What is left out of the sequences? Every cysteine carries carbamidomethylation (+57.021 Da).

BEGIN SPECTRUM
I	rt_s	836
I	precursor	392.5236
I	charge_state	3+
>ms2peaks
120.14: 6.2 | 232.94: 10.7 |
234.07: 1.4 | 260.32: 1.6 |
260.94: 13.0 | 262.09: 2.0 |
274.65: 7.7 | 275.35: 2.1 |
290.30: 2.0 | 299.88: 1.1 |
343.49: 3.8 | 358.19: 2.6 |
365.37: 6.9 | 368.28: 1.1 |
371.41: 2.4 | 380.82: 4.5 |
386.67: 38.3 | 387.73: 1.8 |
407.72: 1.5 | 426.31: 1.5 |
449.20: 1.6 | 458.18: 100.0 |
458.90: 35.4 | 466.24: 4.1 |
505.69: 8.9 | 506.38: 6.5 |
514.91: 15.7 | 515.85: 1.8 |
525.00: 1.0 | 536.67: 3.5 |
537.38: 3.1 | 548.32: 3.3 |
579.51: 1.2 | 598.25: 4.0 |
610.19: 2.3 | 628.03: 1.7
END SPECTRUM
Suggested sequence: FLTEHPEM(ox)R, probability 99%
Chemical formula: C51H78N14O16S
Calculated monoisotopic mass: 1174.5441 Da
Precursor mass error: +4.1 ppm
Share of listed intensity explained: 65%
Cleavages seen: 3 of 8
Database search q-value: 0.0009
From protein: Protein RecA (recA, A0A2T5ILH1)
Residues: 310-318
Species: Trichococcus patagoniensis
Measured neutral mass: 1174.549 Da
Order not fixed by the main ion series: T3-H5, P6-R9
Annotated peaks: {"a2": 232.94, "b2": 260.94, "y4++": 274.65, "parent-H2O+++": 386.67, "y7++": 458.18, "y8-H2O++": 505.69, "y8++": 514.91, "y4": 548.32}

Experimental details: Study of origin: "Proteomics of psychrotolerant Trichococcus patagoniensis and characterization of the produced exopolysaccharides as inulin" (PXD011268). The sample was sourced from Trichococcus patagoniensis. The sample: strain: DSM 18806T; material: cells; treatment: growth at 0 °C; extract: French press lysate, in-gel tryptic digest; fraction: gel slice c. Enzymatic digestion was performed using trypsin. Fragmentation: CID; instrument: LTQ Orbitrap. MS2 resolution: low (0.5 m/z tolerance).